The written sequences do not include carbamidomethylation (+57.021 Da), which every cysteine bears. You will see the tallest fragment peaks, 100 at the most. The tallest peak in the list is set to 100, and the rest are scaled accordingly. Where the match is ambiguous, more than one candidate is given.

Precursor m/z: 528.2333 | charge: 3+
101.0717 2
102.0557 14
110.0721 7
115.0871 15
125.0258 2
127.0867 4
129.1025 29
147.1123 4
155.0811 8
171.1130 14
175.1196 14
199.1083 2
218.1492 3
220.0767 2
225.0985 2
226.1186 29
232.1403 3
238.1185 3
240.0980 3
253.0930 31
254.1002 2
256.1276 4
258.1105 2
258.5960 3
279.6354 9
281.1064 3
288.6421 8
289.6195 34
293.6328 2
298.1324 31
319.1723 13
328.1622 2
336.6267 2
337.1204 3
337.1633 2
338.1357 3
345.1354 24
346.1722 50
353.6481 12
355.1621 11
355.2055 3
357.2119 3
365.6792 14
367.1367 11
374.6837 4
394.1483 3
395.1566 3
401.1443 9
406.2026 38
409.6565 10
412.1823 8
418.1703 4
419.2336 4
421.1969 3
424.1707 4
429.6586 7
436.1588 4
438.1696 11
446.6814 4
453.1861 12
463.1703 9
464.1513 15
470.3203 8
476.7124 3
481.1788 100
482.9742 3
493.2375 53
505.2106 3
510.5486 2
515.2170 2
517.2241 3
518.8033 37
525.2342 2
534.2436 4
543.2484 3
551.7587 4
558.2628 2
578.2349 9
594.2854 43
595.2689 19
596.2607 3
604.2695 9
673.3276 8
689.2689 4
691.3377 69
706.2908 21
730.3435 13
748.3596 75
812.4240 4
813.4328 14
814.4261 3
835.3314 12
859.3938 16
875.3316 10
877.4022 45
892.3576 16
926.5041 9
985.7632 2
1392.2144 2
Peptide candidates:
#1 DHNNPQEGPTSSSGR, 99%
Elemental formula: C61H95N23O27; Share of listed intensity explained: 77%; Cleavages seen: 13 of 14; Source protein: 2-5A-dependent ribonuclease (RNASEL, Q05823); Protein's organism: Homo sapiens; Precursor neutral mass: 1581.678 Da
Matched peaks: 481.18: b4; 748.36: y8; 691.34: y7; 493.24: y5; 346.17: y7++; 877.40: y9; 594.29: y6; 406.20: y4; 289.62: b5++; 253.09: b2; 226.12: int PQ; 345.14: b6-NH3++; 706.29: b6; 859.39: y9-H2O; 892.36: b8; 464.15: b4-NH3; 171.11: int PT-CO; 102.06: immonium E; 365.68: y8-H2O++; 175.12: y1; 730.34: y8-H2O; 319.17: y3; 835.33: b7; 353.65: b6++; 453.19: a4; 438.17: b8-NH3++; 355.16: int PQE; 367.14: b3; 409.66: b7-NH3++; 875.33: b8-NH3; 578.23: b5; 463.17: b4-H2O; 288.64: y6-H2O++; 673.33: y7-H2O; 155.08: int GP; 412.18: int PQEG; 110.07: immonium H; 446.68: b8++; 418.17: b7++; 374.68: y8++; 689.27: b6-NH3; 551.76: y11++; 127.09: int GP-CO; 256.13: int GPT; 281.11: b5-NH3++; 232.14: y2; 240.10: int QE-H2O; 517.22: int PTSSSG; 543.25: y11-NH3++; 238.12: y5-H2O++; 225.10: a2; 101.07: immonium Q; 199.11: int PT; 258.11: int QE; 337.16: y7-H2O++

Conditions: Biological source: Homo sapiens. Cleavage enzyme: trypsin. The experiment used HCD for fragmentation.